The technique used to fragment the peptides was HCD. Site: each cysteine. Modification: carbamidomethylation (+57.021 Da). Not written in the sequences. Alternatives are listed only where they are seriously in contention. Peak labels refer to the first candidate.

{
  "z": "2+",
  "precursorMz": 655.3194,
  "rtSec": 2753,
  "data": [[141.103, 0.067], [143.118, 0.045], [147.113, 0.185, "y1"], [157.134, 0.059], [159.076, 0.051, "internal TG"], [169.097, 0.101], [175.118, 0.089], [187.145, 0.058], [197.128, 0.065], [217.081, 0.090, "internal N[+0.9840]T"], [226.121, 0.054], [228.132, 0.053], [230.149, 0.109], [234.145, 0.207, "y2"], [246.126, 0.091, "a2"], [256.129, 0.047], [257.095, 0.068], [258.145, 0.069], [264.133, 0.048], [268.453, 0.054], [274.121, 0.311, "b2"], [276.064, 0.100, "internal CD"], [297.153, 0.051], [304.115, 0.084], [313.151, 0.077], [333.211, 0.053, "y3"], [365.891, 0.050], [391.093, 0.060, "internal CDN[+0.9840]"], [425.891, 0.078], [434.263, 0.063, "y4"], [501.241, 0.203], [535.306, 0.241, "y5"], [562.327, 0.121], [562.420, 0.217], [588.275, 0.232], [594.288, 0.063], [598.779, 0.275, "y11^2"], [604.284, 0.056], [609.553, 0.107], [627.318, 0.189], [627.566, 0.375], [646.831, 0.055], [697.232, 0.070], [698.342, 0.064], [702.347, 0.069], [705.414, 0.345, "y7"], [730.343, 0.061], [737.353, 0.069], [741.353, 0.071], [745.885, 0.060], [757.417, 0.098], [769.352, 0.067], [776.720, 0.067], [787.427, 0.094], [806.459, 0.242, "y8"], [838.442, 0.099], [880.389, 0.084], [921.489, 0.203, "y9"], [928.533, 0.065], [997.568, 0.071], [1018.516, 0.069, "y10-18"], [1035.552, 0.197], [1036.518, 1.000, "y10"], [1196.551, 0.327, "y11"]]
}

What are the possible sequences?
{"ICDN[+0.9840]TGITTVSK": 0.99}

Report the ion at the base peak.
The ion observed at m/z 1036.518 is y10. It represents the last 10 residues (DNTGITTVSK), charge 1+.

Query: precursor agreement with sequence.
Calculated m/z: 655.3188; error: +0.9 ppm.

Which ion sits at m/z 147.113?
The ion at m/z 147.113 is y1, corresponding to the last residue (K), charge 1+.